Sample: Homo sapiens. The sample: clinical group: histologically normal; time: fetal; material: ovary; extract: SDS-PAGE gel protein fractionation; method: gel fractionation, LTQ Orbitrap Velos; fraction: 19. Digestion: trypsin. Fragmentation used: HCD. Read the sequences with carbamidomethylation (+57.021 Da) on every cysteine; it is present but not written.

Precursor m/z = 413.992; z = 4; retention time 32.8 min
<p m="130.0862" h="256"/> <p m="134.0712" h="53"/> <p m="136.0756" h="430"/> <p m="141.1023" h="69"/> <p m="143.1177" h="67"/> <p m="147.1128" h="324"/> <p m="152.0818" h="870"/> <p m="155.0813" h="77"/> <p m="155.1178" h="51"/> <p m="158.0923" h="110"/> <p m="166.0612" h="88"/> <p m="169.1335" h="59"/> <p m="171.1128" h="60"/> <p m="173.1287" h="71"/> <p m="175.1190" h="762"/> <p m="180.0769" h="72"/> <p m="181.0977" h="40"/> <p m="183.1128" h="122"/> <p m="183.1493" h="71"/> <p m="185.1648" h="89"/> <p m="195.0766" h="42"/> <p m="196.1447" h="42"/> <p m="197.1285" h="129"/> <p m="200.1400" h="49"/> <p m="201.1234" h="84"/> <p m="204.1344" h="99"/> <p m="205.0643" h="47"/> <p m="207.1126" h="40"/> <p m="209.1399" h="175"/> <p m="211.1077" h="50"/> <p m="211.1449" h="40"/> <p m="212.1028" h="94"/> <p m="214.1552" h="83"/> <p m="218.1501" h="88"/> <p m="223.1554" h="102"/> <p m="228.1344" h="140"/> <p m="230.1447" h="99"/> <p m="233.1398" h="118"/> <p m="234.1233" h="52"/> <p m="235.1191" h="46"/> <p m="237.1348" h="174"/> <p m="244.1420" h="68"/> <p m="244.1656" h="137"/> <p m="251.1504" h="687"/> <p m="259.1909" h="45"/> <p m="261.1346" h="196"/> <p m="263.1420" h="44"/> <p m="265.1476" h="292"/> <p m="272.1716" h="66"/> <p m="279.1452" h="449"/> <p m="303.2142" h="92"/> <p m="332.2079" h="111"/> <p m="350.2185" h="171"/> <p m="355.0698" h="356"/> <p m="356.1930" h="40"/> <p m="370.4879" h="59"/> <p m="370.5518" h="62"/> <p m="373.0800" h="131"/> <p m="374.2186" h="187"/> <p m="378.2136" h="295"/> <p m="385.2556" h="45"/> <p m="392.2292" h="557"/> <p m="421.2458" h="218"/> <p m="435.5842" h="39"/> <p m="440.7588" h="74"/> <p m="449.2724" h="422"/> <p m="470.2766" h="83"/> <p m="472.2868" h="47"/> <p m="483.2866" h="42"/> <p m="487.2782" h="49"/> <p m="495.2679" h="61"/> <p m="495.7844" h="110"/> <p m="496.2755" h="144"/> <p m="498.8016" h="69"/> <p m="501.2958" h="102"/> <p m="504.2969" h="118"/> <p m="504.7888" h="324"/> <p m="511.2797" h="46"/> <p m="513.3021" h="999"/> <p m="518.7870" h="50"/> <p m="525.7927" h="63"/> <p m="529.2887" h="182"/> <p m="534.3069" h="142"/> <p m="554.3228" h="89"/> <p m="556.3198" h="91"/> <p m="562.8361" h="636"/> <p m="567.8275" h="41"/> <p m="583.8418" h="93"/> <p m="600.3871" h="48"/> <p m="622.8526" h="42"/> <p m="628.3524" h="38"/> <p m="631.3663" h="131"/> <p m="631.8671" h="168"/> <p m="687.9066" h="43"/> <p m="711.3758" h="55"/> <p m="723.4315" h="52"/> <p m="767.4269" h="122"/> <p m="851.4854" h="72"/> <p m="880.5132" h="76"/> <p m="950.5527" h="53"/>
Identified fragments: 175.1190: y1 +R, 303.2142: y2 +K, 449.2724: y7++, 513.3021: y8++ +Q, 562.8361: y9++ +V, 631.3663: y10++ +H, 421.2458: y10+++, 687.9066: y11++ +L, 180.0769: b1 +(ac)-H, 279.1452: b2 +V, 392.2292: b3 +L, 529.2887: b4 +H, 265.1476: b4++, 628.3524: b5 +V, 158.0923: y1-NH3, 767.4269: y6-NH3, 880.5132: y7-NH3, 440.7588: y7-NH3++, 504.7888: y8-NH3++, 554.3228: y9-NH3++, 622.8526: y10-NH3++, 261.1346: b2-H2O, 374.2186: b3-H2O, 511.2797: b4-H2O, 851.4854: b7-H2O, 152.0818: a1, 251.1504: a2, 501.2958: a4, 200.1400: int VQ-CO, 209.1399: int HV-CO, 212.1028: int PN, 228.1344: int VQ, 237.1348: int HV, 350.2185: int VLH, 356.1930: int QLN, 631.8671: y10++ 13C
Best match: (ac)-HVLHVQLNRPNKR
Conf.: 99%
Theoretical neutral mass: 1651.9383 Da | Share of listed intensity explained: 60% | Bond coverage: 8 of 12 | Protein: Delta(3,5)-Delta(2,4)-dienoyl-CoA isomerase, mitochondrial (ECH1, Q13011) | Protein's organism: Homo sapiens | Neutral mass: 1651.939 Da | Residues whose order the peaks leave open: L7-N11